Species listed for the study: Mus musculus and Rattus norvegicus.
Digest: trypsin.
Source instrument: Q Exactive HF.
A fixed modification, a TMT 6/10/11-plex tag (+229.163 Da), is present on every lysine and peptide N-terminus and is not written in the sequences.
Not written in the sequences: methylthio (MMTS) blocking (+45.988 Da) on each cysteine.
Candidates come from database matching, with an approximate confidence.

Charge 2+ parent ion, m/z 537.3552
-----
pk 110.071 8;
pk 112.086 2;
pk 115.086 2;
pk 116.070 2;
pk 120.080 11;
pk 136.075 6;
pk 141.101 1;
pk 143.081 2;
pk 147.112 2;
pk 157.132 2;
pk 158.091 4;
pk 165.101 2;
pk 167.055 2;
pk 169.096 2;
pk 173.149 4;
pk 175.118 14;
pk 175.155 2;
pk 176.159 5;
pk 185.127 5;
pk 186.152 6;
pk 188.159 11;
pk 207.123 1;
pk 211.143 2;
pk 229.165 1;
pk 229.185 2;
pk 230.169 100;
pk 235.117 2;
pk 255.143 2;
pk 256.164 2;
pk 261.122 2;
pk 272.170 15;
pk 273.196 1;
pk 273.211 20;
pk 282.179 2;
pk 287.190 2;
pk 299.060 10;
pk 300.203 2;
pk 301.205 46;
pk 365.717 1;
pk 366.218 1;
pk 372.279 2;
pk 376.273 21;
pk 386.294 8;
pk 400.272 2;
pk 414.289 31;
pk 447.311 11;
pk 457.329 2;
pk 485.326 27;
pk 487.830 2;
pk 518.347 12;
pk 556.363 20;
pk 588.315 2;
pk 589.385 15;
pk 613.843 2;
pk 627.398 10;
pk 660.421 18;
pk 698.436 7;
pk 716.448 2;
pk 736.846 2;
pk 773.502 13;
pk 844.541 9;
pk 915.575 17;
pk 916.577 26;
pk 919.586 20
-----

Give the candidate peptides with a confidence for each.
{"ALAAAAK": "very high, 99%"}

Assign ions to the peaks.
  115.086 int(AA-CO)
  143.081 int(AA)
  157.132 int(LA-CO)
  185.127 int(LA)
  230.169 cleaved tag
  256.164 int(LAA)
  273.211 a1
  301.205 b1
  376.273 y1
  386.294 a2
  414.289 b2
  447.311 y2
  457.329 a3
  485.326 b3
  518.347 y3
  556.363 b4
  589.385 y4
  627.398 b5
  660.421 y5
  698.436 b6
  773.502 y6

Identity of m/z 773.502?
The peak at m/z 773.502 is the ion y6, which here means the last 6 residues (LAAAAK), charge 1+.

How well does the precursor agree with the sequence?
Error -4.8 ppm vs. calculated m/z 537.3578.

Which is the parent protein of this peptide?
Myosin-11 (Myh11, O08638, Mus musculus), residues 1613 to 1619 (shared; other genes: 1).

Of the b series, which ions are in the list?
b1, b2, b3, b4, b5 and b6.